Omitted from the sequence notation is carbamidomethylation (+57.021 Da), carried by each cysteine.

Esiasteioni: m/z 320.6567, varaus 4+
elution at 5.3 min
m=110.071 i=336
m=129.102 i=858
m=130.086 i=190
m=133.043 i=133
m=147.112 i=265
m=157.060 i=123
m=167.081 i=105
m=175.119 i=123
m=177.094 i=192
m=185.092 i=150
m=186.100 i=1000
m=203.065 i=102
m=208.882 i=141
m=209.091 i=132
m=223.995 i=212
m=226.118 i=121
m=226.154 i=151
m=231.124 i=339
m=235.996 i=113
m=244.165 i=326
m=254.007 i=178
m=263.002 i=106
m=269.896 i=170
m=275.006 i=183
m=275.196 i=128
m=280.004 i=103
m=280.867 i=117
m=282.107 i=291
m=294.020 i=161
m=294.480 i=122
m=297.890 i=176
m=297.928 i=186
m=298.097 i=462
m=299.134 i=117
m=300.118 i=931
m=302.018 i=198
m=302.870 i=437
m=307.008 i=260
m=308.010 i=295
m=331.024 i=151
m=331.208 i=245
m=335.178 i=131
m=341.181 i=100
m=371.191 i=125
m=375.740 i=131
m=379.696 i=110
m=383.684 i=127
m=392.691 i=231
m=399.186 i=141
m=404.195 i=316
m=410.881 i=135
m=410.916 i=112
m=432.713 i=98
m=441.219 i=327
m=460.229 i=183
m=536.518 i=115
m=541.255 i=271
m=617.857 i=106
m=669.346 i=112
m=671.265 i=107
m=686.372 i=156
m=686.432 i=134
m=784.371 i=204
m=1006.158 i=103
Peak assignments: {"110.07": "imm(H)", "129.10": "y1-H2O", "130.09": "y1-NH3", "133.04": "imm(C(cam))", "147.11": "y1", "167.08": "b2-H2O", "185.09": "b2", "226.15": "y2-H2O", "244.17": "y2", "282.11": "b3-H2O", "294.48": "y7+++", "300.12": "b3", "335.18": "y5++", "341.18": "internal-PDK", "371.19": "a4", "383.68": "y6-H2O++", "392.69": "y6++", "399.19": "b4", "404.20": "y3", "441.22": "y7++", "541.26": "y4", "669.35": "y5", "784.37": "y6"}
Candidate: PSDVPDKHCPK
Probability correct: 0.99
Chemical formula: C54H86N16O18S
Cleavages seen: 9 of 10
Source protein: Titin (Ttn, A2ASS6)
Protein positions: 21464-21474
Taxon: Mus musculus
Neutral mass: 1278.598 Da

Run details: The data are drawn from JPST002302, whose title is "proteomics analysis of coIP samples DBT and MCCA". Material from Mus musculus was analysed. Recorded for this sample: genotype: wild type; treatment: IgG control pull-down. Digestion enzyme: trypsin. Note that the data were acquired on Q Exactive with HCD fragmentation.